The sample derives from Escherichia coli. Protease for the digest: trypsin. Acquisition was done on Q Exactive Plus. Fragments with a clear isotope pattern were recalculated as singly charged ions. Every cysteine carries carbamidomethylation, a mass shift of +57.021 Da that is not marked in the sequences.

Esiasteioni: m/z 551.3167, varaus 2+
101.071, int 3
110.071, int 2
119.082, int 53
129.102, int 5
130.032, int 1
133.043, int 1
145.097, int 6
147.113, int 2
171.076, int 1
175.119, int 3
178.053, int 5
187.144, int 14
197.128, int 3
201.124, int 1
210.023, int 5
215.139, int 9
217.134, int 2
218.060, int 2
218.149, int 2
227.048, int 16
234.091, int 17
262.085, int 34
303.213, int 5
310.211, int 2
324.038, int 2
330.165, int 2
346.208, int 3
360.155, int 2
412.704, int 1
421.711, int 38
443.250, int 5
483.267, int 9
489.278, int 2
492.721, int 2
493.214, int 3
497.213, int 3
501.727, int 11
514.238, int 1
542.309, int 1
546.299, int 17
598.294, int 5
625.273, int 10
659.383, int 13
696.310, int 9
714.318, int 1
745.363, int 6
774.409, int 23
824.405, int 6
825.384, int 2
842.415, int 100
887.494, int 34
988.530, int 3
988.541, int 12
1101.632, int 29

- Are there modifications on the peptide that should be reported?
  No, none.

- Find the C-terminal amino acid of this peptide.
  R = arginine.

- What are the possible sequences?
  LTLDLGGEKR
Posterior probability: 99%

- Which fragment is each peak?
  - y1, 175.119
- y2, 303.213
- y4, 489.278
- y5, 546.299
- y6, 659.383
- y7, 774.409
- y8, 887.494
- y9, 988.541
- b2, 215.139
- b4, 443.250
- b2-18, 197.128
- b3-18, 310.211
- a2, 187.144
- precursor-18^2, 542.309
- precursor, 1101.632
- int. TLD, 330.165